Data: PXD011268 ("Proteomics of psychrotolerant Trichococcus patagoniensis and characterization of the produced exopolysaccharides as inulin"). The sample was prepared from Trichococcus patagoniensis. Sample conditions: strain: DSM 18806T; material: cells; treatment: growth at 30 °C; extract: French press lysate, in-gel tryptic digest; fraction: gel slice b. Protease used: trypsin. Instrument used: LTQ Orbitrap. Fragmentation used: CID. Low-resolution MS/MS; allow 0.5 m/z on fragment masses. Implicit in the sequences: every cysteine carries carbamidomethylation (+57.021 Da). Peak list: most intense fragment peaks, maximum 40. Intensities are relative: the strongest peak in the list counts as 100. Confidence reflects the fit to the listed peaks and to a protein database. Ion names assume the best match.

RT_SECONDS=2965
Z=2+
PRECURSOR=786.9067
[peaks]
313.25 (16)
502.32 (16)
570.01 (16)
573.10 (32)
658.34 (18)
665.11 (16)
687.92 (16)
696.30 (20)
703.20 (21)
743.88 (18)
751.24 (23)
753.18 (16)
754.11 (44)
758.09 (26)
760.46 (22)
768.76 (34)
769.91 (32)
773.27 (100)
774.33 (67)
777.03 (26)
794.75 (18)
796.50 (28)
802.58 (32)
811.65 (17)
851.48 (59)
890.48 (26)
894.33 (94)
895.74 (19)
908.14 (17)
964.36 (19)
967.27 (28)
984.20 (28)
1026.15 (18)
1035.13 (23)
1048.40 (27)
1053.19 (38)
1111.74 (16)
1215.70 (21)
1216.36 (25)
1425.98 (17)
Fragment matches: 1053.19 -> y9 | 573.10 -> b6-18 | 777.03 -> b8 | 1216.36 -> y10 | 751.24 -> y13^2 | 908.14 -> b9 | 665.11 -> y5
Ranking:
- ATAIYADAMYELLK (prob. 0.90)
Molecular formula: C72H113N15O22S
Calculated mass: 1571.7905 Da
Precursor mass error: +5.3 ppm
Share of listed intensity explained: 15%
Bonds covered: 5 of 13
Source protein: Succinyl-diaminopimelate desuccinylase (C8U37_109141, A0A2T5IKL9)
Location: 454-467
Measured neutral mass: 1571.799 Da